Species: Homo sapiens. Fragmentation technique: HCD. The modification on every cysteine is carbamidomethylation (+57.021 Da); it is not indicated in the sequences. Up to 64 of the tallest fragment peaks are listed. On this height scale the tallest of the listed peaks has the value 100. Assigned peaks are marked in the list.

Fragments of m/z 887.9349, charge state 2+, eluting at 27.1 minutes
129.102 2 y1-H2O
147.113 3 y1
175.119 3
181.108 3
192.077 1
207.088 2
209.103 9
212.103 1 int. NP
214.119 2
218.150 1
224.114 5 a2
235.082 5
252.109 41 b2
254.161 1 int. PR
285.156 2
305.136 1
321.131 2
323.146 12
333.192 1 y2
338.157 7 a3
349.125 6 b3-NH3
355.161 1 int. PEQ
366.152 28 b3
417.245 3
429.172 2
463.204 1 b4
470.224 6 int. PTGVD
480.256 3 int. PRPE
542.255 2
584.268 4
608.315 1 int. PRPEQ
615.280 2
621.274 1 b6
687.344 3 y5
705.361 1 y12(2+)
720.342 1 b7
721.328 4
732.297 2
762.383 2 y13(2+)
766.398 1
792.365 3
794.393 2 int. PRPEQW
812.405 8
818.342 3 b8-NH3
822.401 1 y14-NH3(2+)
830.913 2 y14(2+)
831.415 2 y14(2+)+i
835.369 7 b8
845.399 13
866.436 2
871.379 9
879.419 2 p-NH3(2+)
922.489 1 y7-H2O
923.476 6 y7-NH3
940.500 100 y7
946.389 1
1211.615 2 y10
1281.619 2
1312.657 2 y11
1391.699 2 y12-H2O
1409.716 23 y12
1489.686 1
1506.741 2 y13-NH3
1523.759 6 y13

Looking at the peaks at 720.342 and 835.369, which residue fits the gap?
The separation is 115.027, consistent with aspartate (D) at residue mass 115.027.

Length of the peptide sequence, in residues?
The peptide has 15 residues.

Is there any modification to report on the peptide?
Yes; carbamylation on the N-terminus.

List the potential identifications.
- [Carbamyl]-AHNPTGVDPRPEQWK, very strong, 99%

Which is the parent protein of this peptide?
Aspartate aminotransferase, mitochondrial (GOT2, P00505), residues 213 to 227.

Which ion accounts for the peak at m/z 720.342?
The ion observed at m/z 720.342 is b7. It represents the first 7 residues (AHNPTGV), charge 1+.

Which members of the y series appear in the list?
y1, y2, y5, y7, y10, y11, y12, y13 and y14.